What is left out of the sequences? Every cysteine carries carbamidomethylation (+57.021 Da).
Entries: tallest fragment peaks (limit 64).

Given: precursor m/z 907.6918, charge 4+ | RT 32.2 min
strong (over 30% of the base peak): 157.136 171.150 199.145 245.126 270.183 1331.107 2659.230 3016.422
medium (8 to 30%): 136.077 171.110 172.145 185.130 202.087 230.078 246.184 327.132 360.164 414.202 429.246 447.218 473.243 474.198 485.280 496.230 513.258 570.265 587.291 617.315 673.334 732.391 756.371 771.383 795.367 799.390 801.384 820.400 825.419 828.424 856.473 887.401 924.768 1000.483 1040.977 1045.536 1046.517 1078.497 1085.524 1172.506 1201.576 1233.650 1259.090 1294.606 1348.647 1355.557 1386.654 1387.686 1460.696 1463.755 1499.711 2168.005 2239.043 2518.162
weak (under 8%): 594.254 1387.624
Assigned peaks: 246.184 -> y2, 1045.536 -> y9, 617.315 -> y11 2+, 1348.647 -> y12, 756.371 -> y13 2+, 820.400 -> y14 2+, 1040.977 -> y17 2+, 2168.005 -> y18, 2239.043 -> y19, 1201.576 -> y20 2+, 801.384 -> y20 3+, 1259.090 -> y21 2+, 1294.606 -> y22 2+, 2659.230 -> y23, 1386.654 -> y24 2+, 924.768 -> y24 3+, 3016.422 -> y26, 199.145 -> b2, 270.183 -> b3, 856.473 -> b8, 1499.711 -> y26-H2O 2+, 171.150 -> a2, 157.136 -> int. AI-CO, 185.130 -> int. AI, 230.078 -> int. ND, 327.132 -> int. NDP, 414.202 -> int. AIND, 473.243 -> int. DPFI, 474.198 -> int. NDPF, 136.077 -> immonium Y
Proposed sequence: VVAINDPFIAADYASYMFKYDSTHGQYKGEVK (99%)
Modified residues: none
Calculated mass: 3626.7392 Da
Share of listed intensity explained: 59%
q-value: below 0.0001
Order taken from the database: I4-D6, P7-F8, Y16-F18, S22-T23, H24-E30, V31-K32

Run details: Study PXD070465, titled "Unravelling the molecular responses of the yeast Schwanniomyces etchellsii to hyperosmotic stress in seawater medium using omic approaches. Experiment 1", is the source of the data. Sample conditions: organism: Schwanniomyces etchellsii; strain: CECT 11406; material: yeast cells. Proteins were cut into peptides with trypsin. The spectra were recorded on TripleTOF 6600+.